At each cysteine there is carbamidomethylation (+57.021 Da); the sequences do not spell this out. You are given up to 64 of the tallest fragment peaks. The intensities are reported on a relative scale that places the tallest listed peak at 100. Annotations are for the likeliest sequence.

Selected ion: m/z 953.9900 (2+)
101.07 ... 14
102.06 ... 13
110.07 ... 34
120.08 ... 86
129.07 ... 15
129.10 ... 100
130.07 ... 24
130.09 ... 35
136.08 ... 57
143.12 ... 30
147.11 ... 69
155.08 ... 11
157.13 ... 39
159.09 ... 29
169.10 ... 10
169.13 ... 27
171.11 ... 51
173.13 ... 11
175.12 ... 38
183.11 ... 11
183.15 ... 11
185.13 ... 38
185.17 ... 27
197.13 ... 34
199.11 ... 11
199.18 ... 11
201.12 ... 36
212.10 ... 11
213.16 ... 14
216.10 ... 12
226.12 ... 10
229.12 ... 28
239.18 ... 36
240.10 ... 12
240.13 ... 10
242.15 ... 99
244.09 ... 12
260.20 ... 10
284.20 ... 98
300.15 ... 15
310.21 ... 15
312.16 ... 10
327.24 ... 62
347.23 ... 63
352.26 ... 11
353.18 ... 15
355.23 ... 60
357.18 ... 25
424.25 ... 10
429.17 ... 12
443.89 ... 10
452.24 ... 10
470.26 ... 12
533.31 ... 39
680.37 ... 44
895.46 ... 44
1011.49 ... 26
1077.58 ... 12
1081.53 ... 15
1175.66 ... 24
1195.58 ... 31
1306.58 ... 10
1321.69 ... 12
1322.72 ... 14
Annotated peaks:
y1 +K: 147.11
y2 +L: 260.20
y3 +S: 347.23
y4 +W: 533.31
y5 +F: 680.37
y7 +SQ: 895.46
y9 +AD: 1081.53
y10 +N: 1195.58
b2 +LG: 171.11
b3 +L: 284.20
b4 +A: 355.23
y1-H2O: 129.10
y1-NH3: 130.09
a2: 143.12
a4: 327.24
internal-LA-CO: 157.13
internal-SL-CO: 173.13
internal-SL-H2O: 183.11
internal-LA: 185.13
internal-SL: 201.12
internal-SQ: 216.10
internal-LD: 229.12
internal-GLA: 242.15
internal-DQ: 244.09
internal-ALD: 300.15
internal-LDQ: 357.18
internal-DQNA: 429.17
imm(Q): 101.07
imm(F): 120.08
imm(W): 159.09
Best candidate: LGLALDQNADSQFWSLK as its M+1 isotope
Assignment confidence: fairly high, 90%
Modifications: none | Intensity explained: 67% | Bonds covered: 11 of 16 | Taxon: Homo sapiens

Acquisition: Source species: Homo sapiens. Conditions of this sample: material: peripheral blood mononuclear cells; treatment: inflammatory stimulation plus dexamethasone; extract: nuclear proteins; method: Q Exactive LC-MS/MS. The protein sample was treated with trypsin for digestion. Fragmentation used: HCD.